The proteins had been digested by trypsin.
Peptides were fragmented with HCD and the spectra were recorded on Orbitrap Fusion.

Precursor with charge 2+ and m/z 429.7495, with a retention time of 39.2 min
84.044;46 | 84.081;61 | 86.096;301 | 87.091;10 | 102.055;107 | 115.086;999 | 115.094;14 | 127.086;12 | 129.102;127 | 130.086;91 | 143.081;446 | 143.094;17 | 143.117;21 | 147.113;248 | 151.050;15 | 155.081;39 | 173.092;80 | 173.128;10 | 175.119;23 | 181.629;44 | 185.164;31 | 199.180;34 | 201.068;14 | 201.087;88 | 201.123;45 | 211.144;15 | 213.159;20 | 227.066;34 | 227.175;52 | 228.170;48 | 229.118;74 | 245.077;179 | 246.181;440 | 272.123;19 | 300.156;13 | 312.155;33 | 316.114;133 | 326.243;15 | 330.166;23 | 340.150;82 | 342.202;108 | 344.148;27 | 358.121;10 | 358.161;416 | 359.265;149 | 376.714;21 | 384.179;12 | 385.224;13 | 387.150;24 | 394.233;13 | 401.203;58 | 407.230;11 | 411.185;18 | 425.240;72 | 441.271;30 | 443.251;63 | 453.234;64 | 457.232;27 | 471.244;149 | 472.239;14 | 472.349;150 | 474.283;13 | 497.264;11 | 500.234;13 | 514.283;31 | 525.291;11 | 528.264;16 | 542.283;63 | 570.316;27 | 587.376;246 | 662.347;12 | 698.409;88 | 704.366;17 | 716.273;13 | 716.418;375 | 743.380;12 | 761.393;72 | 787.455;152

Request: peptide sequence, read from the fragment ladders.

Charge 2+ and m/z 429.7495 put the neutral mass of the precursor at 857.484 Da.

y series (read from the C-terminus; start 19.018, water plus a proton):
y1 147.113: +128.095 = K
y2 246.181: +99.068 = V
y3 359.265: +113.084 = L/I
y4 472.349: +113.084 = L/I
y5 587.376: +115.027 = D
y6 716.418: +129.042 = E
y7 787.455: +71.037 = A
Subtract the last y ion from the whole peptide (MH+): 71.04 = A

From the N-terminus, the b series, with one proton (1.007) as its origin:
b2 143.081: +142.074 = a gap consistent with A + A
b3 272.123: +129.042 = E
b4 387.150: +115.027 = D
b5 500.234: +113.084 = L/I
MH+ - H2O - last b ion: 340.25 = an open gap

AAEDLIVK, calculated mass 857.486 Da, is the peptide that was matched. Note that the steps do not separate L from I.

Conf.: very high
Fragment matches:
* 147.113 = y1 +K
* 246.181 = y2 +V
* 359.265 = y3 +I
* 472.349 = y4 +L
* 587.376 = y5 +D
* 716.418 = y6 +E
* 787.455 = y7 +A
* 394.233 = y7 2+
* 143.081 = b2 +AA
* 272.123 = b3 +E
* 387.150 = b4 +D
* 500.234 = b5 +L
* 129.102 = y1-H2O
* 130.086 = y1-NH3
* 228.170 = y2-H2O
* 698.409 = y6-H2O
* 385.224 = y7-H2O 2+
* 115.086 = a2
* 472.239 = a5
* 173.092 = internal AE-CO
* 185.164 = internal IV-CO
* 199.180 = internal LI-CO
* 201.087 = internal AE
* 201.123 = internal DL-CO
* 213.159 = internal IV
* 227.066 = internal ED-H2O
* 227.175 = internal LI
* 229.118 = internal DL
* 245.077 = internal ED
* 316.114 = internal AED
* 326.243 = internal LIV
* 340.150 = internal EDL-H2O
* 342.202 = internal DLI
* 358.161 = internal EDL
* 441.271 = internal DLIV
* 471.244 = internal EDLI
* 84.044 = Imm-E-H2O
* 84.081 = Imm-K-NH3
* 86.096 = Imm-L/I
* 102.055 = Imm-E